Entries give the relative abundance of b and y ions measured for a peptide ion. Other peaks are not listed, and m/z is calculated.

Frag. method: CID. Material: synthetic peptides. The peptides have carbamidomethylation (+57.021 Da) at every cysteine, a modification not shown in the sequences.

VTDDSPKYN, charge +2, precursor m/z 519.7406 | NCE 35
201.123;340 <b2>
296.124;90 <y2>
316.150;70 <b3>
419.682;80 <y7++>
424.219;40 <y3>
431.177;210 <b4>
453.714;30 <b8++>
470.206;160 <y8++>
608.304;280 <y5>
723.331;220 <y6>
743.357;70 <b7>
838.358;999 <y7>
906.420;150 <b8>
939.405;130 <y8>

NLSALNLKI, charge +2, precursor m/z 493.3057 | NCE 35
228.134;350 <b2>
260.197;80 <y2>
315.166;50 <b3>
373.281;20 <y3>
386.203;20 <b4>
427.758;250 <b8++>
436.284;50 <y8++>
487.324;30 <y4>
499.287;30 <b5>
600.408;110 <y5>
613.330;20 <b6>
671.445;180 <y6>
726.414;120 <b7>
758.477;999 <y7>
854.509;170 <b8>

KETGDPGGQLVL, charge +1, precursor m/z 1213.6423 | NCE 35
472.313;10 <y4>
531.241;50 <b5>
683.409;999 <y7>
685.315;20 <b7>
742.337;20 <b8>
855.457;20 <y9>
870.395;80 <b9>
983.479;180 <b10>
1082.548;559 <b11>
1085.547;20 <y11>

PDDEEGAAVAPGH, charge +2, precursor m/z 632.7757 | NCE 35
213.087;122 <b2>
310.151;999 <y3>
328.114;163 <b3>
381.188;979 <y4>
404.701;20 <y9++>
457.157;194 <b4>
480.257;224 <y5>
551.294;469 <y6>
584.249;133 <y12++>
586.199;316 <b5>
622.331;92 <y7>
643.221;41 <b6>
679.352;438 <y8>
714.258;204 <b7>
785.295;438 <b8>
808.395;204 <y9>
884.363;846 <b9>
937.437;285 <y10>
955.400;744 <b10>
1052.453;143 <b11>
1109.475;82 <b12>
1167.491;61 <y12>

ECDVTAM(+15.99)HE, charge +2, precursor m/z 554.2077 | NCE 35
285.119;61 <y2>
290.081;15 <b2>
432.155;151 <y3>
480.681;30 <b8++>
489.686;61 <y8++>
503.192;379 <y4>
504.176;151 <b4>
604.240;999 <y5>
605.224;227 <b5>
703.308;76 <y6>
818.335;121 <y7>
960.355;45 <b8>
978.366;61 <y8>

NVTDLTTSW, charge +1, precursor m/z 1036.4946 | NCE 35
315.166;10 <b3>
393.177;20 <y3>
430.193;60 <b4>
494.225;60 <y4>
543.277;240 <b5>
607.309;60 <y5>
644.325;410 <b6>
722.336;40 <y6>
745.373;400 <b7>
823.383;180 <y7>
832.405;999 <b8>
922.452;20 <y8>